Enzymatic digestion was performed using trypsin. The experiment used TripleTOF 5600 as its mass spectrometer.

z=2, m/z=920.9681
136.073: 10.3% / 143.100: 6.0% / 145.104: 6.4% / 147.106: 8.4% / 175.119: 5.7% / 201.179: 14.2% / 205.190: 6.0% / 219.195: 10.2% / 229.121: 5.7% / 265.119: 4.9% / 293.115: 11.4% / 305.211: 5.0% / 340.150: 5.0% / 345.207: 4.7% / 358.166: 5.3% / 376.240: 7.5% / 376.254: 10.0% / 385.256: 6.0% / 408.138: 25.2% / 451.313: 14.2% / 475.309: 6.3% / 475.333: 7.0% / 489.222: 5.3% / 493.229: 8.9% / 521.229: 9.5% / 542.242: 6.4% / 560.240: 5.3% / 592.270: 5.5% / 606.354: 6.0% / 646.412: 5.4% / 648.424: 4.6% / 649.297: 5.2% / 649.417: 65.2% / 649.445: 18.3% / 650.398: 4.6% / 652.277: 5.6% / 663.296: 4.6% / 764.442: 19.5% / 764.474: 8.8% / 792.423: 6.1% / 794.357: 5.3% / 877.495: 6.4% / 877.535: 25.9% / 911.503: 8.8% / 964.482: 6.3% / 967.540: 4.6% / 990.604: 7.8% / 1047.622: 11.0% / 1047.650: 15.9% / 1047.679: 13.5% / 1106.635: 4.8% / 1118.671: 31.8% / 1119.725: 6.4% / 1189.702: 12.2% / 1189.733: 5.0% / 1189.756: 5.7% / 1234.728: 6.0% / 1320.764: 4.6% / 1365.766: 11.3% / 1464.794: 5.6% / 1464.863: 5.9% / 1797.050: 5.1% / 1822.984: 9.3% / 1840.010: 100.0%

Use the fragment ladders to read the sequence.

The precursor m/z of 920.9681 at charge 2+ translates to a neutral mass of 1839.922 Da.

y ions in order from the C-terminus, measured from water plus a proton (19.018):
y1 451.313: +432.295 = K(+304.21)
y3 649.417: +198.104 = a gap, perhaps P + T
y4 764.442: +115.025 = D
y5 877.535: +113.093 = L/I
y6 990.604: +113.069 = L/I
y7 1047.622: +57.018 = G
y8 1118.671: +71.049 = A
y9 1189.702: +71.031 = A
From the last y ion to the intact peptide (MH+): 651.23 = a gap that this step does not resolve

b fragments, read from the N-terminus, starting with one proton (1.007):
b2 293.115: +292.108 = a gap, perhaps E + Y
b3 408.138: +115.023 = D
b4 521.229: +113.091 = L/I
b5 652.277: +131.048 = M

So far the sequence reads [292.108]DLMAAGLLD[198.104]K(itraq8), with masses in place of the unread parts. L = Leu or Ile.

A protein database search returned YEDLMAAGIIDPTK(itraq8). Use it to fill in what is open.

- YE: calculated 292.106, observed 292.108
- PT: calculated 198.100, observed 198.104
Total: 1839.960 Da calculated, 1839.922 Da from the precursor.

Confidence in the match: very high, 99%
Identified fragments: 136.073 -> imm Y, 265.119 -> a2, 293.115 -> b2, 305.211 -> whole tag, 408.138 -> b3, 451.313 -> y1, 493.229 -> a4, 521.229 -> b4, 649.417 -> y3, 652.277 -> b5, 764.442 -> y4, 877.535 -> y5, 990.604 -> y6, 1047.622 -> y7, 1118.671 -> y8, 1189.702 -> y9, 1320.764 -> y10